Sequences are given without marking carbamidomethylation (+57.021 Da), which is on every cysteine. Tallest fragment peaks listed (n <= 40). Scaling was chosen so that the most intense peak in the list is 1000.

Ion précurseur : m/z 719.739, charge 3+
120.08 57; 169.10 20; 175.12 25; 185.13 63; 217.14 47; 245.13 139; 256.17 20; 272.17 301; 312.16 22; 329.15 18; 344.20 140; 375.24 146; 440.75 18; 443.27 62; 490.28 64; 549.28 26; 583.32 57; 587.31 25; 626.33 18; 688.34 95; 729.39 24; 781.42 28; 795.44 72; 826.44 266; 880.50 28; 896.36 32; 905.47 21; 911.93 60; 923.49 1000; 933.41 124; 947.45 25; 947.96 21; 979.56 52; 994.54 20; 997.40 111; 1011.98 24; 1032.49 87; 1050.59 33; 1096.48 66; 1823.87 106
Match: LAAPAGAAGTVVALAPPAAPN[Deamidated]TVR (prob. 0.98)
Elemental formula: C96H161N27O29 | Cleavages seen: 13 of 23 | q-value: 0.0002 | Species: Trichoplusia ni | Precursor neutral mass: 2156.195 Da
Identified fragments:
169.10  internal-AP
175.12  y1
185.13  b2
256.17  b3
375.24  y3
587.31  y5
729.39  y7
781.42  b10
826.44  y8
880.50  b11
905.47  y9-H2O
923.49  y9
979.56  b12
994.54  y10
1050.59  b13

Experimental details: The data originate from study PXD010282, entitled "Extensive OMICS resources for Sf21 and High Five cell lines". The study covers Spodoptera frugiperda and Trichoplusia ni. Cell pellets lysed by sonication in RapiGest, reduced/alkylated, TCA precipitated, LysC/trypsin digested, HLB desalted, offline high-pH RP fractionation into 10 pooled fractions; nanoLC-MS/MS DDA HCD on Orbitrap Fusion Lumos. Sample conditions: strain: High Five; material: cells; extract: tryptic peptides, high pH reversed-phase prefractionated; method: MaxQuant Andromeda peak list, HCD FTMS. Peptides were produced with trypsin as the protease. The peak lists were processed by MaxQuant, which moves fragments of known charge to their 1+ m/z.